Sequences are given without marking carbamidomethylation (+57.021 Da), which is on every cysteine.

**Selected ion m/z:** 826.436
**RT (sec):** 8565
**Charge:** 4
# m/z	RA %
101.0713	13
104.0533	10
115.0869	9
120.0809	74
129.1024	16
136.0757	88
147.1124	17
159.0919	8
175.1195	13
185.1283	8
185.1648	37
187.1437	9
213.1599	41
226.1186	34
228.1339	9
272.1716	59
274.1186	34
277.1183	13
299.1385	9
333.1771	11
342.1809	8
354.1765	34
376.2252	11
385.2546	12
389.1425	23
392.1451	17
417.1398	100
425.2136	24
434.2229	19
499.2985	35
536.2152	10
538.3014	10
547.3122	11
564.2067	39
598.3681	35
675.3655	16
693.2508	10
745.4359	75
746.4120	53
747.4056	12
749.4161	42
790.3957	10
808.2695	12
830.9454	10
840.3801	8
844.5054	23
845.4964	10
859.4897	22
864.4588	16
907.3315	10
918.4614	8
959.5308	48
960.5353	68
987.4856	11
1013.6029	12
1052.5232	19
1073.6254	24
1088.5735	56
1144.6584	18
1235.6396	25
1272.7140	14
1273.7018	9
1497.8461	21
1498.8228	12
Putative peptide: LVYPPFFMGLGASVYYPQQAITIAQITGEK [99%]
PTMs: none
Molecular formula: C157H236N34O42S
Matched intensity: 51%
Bonds covered: 17 of 29
Neutral mass: 3301.715 Da
Residues whose order the peaks leave open: L1-V2, P4-F7, M8-G9, L10-Y15, P17-Q18, G28-E29
Annotation:
136.0757	imm. Y
120.0809	imm. F
960.5353	y9
746.4120	y7
749.4161	y14²⁺
213.1599	b2
185.1648	a2
354.1765	int(PQQ)
226.1186	int(PQ)
1073.6254	y10
425.2136	int(PQQA)
859.4897	y8
1497.8461	y14
1052.5232	b9
434.2229	y4
1144.6584	y11
147.1124	y1
675.3655	y6
129.1024	y1-H2O
864.4588	b7
1272.7140	y12
101.0713	imm. Q
547.3122	y5
333.1771	y3
376.2252	b3
104.0533	imm. M
830.9454	y15²⁺
538.3014	int(PQQAI)
228.1339	int(GLG)
342.1809	int(PPF)
185.1283	int(AI)

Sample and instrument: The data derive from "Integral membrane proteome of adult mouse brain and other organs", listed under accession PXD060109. The analysed material came from Mus musculus. Experimental condition: genotype: wild type; material: forebrain; extract: integral membrane fraction (carbonate-extracted); time: adult. Cleavage enzyme: trypsin.